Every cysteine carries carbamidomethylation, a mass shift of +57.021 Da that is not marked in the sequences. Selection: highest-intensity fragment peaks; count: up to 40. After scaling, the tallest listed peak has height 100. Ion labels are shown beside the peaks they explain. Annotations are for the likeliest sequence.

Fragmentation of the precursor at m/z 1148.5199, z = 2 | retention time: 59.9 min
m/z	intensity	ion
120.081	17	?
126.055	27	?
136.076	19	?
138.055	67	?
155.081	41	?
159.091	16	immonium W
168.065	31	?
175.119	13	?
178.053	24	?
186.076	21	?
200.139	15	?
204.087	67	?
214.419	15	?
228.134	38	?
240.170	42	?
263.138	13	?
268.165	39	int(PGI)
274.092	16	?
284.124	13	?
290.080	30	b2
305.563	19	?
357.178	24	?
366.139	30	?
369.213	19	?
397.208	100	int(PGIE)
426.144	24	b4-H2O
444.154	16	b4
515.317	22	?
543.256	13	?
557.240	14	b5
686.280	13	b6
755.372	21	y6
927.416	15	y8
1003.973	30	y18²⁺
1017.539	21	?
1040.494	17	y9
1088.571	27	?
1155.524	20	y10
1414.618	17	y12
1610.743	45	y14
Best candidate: ECPGIEPVCVDLGDWDATEK[Label:13C(6)]
ID confidence: fairly high
Molecular formula: C91[13C]6H148N24O36S2; Precursor mass error: +5.3 ppm; Cleavages seen: 9 of 19; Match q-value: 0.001; Source protein: Carbonyl reductase [NADPH] 2 (Cbr2, P08074); Organism: Mus musculus; Order not fixed by the main ion series: E1-C2, P3-G4, P7-V8, C9-V10, G13-D14, W15-K20

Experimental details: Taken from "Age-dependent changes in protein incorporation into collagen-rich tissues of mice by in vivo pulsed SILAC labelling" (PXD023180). Derived from Mus musculus. Male mice were fed a heavy-lysine SILAC diet for 3-week pulses at different ages (weaning to 7 weeks, with or without a 3-week light chase; 12–15 weeks; 42–45 weeks). The study measured new protein incorporation into cartilage, bone, skin and plasma to follow proteome turnover during skeletal growth and ageing. Recorded for this sample: treatment: pulsed SILAC heavy lysine diet. The digestion used trypsin. Fragmentation used: HCD.